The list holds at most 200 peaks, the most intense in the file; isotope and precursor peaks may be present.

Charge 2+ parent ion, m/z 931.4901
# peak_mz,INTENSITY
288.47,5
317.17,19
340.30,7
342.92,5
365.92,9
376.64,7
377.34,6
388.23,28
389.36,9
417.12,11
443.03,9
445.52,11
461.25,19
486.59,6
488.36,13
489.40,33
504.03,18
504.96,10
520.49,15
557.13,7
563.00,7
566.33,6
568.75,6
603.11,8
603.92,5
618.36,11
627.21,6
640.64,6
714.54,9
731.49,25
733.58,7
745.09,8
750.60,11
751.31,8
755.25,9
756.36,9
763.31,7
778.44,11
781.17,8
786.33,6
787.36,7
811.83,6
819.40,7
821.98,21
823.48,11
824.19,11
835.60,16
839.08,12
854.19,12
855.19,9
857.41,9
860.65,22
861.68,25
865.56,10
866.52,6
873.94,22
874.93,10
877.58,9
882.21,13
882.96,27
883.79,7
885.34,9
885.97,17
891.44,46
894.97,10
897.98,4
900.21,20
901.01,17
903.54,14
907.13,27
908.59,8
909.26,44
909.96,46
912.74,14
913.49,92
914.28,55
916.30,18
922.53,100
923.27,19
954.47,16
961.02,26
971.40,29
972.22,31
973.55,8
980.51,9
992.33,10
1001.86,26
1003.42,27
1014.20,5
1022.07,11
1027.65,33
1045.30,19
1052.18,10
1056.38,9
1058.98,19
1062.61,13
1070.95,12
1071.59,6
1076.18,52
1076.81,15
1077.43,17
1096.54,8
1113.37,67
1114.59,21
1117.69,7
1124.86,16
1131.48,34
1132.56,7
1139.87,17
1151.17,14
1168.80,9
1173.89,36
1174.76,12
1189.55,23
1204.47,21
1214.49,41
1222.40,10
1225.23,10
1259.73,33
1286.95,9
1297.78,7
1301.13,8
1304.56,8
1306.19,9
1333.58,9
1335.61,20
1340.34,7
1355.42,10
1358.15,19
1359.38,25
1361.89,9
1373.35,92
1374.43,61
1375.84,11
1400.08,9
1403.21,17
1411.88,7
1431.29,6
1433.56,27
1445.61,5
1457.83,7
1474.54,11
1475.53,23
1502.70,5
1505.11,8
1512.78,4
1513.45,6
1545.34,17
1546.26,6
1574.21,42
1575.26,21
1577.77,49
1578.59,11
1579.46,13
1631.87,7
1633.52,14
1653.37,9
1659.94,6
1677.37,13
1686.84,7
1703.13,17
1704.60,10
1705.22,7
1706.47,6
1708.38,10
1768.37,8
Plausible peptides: {"(tmt)-SATPSLSEEQVSELR": "99%"}
Modified residues: a TMT 6/10/11-plex tag on the N-terminus; Elemental formula: C75[13C]4H133N20[15N]O30; Share of listed intensity explained: 21%; Cleavages seen: 8 of 14; From protein: Frmpd3 (Frmpd3, A0A3G0YW97); Location: 919-933; Species: Mus musculus
Peak labels: {"317.17": "b1", "388.23": "b2", "389.36": "b2+i", "417.12": "y3", "461.25": "a3", "489.40": "b3", "603.11": "y5", "731.49": "y6", "786.33": "b6", "922.53": "prec-H2O^2", "1076.18": "y9", "1131.48": "b9", "1132.56": "b9+i", "1189.55": "y10", "1259.73": "b10", "1373.35": "y12", "1374.43": "y12+i", "1445.61": "b12", "1474.54": "y13"}

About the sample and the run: The study's record names Homo sapiens and Mus musculus. Recorded for this sample: material: hippocampus; tmt channels: Ubqln2 knockout and wild type littermates mixed; method: TMT10-plex SPS-MS3, Orbitrap Fusion; fraction: 6. Cleavage enzyme: trypsin. Fragmentation was carried out by CID. Fragments were measured at unit resolution, so match them within 0.5 m/z.